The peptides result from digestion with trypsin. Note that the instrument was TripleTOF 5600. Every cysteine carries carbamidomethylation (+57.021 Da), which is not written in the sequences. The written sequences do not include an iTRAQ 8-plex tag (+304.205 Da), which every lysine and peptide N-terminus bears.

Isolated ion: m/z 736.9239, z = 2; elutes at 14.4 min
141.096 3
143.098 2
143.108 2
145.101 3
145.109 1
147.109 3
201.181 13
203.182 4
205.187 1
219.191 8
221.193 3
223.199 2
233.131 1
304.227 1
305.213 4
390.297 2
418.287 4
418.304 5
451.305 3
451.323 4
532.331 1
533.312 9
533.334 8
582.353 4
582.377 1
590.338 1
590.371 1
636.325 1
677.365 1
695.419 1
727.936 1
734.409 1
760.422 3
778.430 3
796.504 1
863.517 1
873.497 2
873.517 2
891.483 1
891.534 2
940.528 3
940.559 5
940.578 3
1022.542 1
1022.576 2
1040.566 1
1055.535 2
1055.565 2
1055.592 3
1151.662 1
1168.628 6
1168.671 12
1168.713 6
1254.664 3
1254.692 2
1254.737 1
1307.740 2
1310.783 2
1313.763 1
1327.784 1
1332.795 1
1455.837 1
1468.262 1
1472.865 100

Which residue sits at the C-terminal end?
It is lysine (K).

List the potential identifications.
LDGSTIMK
Posterior probability: 0.99

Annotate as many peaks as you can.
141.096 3 ?
143.098 2 ?
143.108 2 ?
145.101 3 ?
145.109 1 ?
147.109 3 ?
201.181 13 ?
203.182 4 ?
205.187 1 ?
219.191 8 ?
221.193 3 ?
223.199 2 ?
233.131 1 ?
304.227 1 ?
305.213 4 whole tag
390.297 2 a1
418.287 4 ?
418.304 5 b1
451.305 3 ?
451.323 4 y1
532.331 1 ?
533.312 9 ?
533.334 8 b2
582.353 4 y2
582.377 1 ?
590.338 1 b3
590.371 1 ?
636.325 1 ?
677.365 1 b4
695.419 1 ?
727.936 1 parent-H2O++
734.409 1 ?
760.422 3 b5-H2O
778.430 3 b5
796.504 1 y4
863.517 1 ?
873.497 2 b6-H2O
873.517 2 ?
891.483 1 ?
891.534 2 ?
940.528 3 ?
940.559 5 y6
940.578 3 ?
1022.542 1 b7
1022.576 2 ?
1040.566 1 ?
1055.535 2 ?
1055.565 2 y7
1055.592 3 ?
1151.662 1 ?
1168.628 6 ?
1168.671 12 ?
1168.713 6 ?
1254.664 3 ?
1254.692 2 ?
1254.737 1 ?
1307.740 2 ?
1310.783 2 ?
1313.763 1 ?
1327.784 1 ?
1332.795 1 ?
1455.837 1 ?
1468.262 1 ?
1472.865 100 parent

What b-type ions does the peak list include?
b1, b2, b3, b4, b5 and b7.